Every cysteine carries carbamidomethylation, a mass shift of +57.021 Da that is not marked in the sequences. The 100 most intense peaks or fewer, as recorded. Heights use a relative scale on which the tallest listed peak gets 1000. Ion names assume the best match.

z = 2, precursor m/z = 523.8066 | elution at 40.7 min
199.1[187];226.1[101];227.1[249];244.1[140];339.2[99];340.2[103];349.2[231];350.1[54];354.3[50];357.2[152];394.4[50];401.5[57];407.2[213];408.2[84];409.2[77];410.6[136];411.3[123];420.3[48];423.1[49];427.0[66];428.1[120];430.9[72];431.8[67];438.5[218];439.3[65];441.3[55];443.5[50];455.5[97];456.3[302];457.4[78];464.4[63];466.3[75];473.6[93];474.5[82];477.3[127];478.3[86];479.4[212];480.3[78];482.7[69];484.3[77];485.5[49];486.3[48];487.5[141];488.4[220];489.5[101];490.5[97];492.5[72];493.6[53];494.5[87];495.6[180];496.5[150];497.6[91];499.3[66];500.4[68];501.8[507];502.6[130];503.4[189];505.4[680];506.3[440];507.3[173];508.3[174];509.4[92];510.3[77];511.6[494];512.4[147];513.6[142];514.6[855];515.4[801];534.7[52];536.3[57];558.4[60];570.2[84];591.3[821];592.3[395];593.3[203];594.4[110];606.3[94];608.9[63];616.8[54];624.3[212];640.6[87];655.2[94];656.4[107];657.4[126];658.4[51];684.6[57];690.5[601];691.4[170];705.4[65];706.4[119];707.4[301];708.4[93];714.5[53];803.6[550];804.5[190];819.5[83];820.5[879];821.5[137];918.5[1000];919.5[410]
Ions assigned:
  407.2 y3
  591.3 y5
  690.5 y6
  803.6 y7
  918.5 y8
  244.1 b2
  357.2 b3
  456.3 b4
  640.6 b6
  226.1 b2-H2O
  227.1 b2-NH3
  339.2 b3-H2O
  340.2 b3-NH3
  499.3 a5
  514.6 prec-H2O²⁺
  457.4 b4 iso1
  592.3 y5 iso1
  691.4 y6 iso1
  804.5 y7 iso1
  919.5 y8 iso1
Interpretation: KDIVALMTR
Probability correct: 99%
Calculated monoisotopic mass: 1045.5954 Da
Mass error: +3.1 ppm
Intensity explained: 36%
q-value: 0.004
From protein: DNA topoisomerase 2-beta (TOP2B, Q02880)
Specificity: one end was not made by the enzyme
Residues the ladder does not order: A5-L6, M7-R9

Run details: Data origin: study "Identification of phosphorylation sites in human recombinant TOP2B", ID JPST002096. Organism: Homo sapiens. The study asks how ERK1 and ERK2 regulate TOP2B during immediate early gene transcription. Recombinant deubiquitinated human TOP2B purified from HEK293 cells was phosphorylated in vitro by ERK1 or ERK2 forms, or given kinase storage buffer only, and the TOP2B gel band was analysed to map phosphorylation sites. Experimental condition: strain: HEK293 (protein source); material: recombinant deubiquitinated TOP2B protein, gel band; method: nano C18 LC-MS/MS, LTQ-Orbitrap Velos Pro, CID top-10. Proteins were subjected to digestion with trypsin. Precursors were fragmented using CID. The fragment scans are low resolution (about ±0.5 m/z).